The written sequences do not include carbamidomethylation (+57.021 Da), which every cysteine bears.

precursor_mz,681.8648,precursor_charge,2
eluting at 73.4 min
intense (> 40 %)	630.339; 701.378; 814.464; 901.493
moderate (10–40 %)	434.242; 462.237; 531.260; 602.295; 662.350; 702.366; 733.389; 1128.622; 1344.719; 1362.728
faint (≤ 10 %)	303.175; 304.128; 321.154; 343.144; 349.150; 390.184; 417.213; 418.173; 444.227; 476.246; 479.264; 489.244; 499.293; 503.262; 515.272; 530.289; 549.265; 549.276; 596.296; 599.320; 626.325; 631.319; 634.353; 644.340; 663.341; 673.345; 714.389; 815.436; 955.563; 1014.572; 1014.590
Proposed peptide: FSGGLSIAPMNLR 99%
Chemical formula: C60H99N17O17S
Calculated monoisotopic mass: 1361.7126 Da
Precursor error: +1.8 ppm
Cleavages seen: 6 of 12
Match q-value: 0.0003
Neutral mass: 1361.715 Da
Peak labels: 701.378: y6 | 901.493: y8 | 630.339: y5 | 814.464: y7 | 1362.728: precursor | 531.260: b6-H2O | 662.350: b7 | 462.237: b5 | 434.242: a5 | 733.389: b8 | 1128.622: y11 | 349.150: b4 | 644.340: b7-H2O | 634.353: a7 | 1014.572: y9 | 549.265: b6 | 515.272: y4-H2O | 444.227: b5-H2O | 343.144: internal PMN | 321.154: a4 | 599.320: y12-H2O++ | 673.345: precursor-NH3++

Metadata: Digested with trypsin. Recorded on timsTOF HT.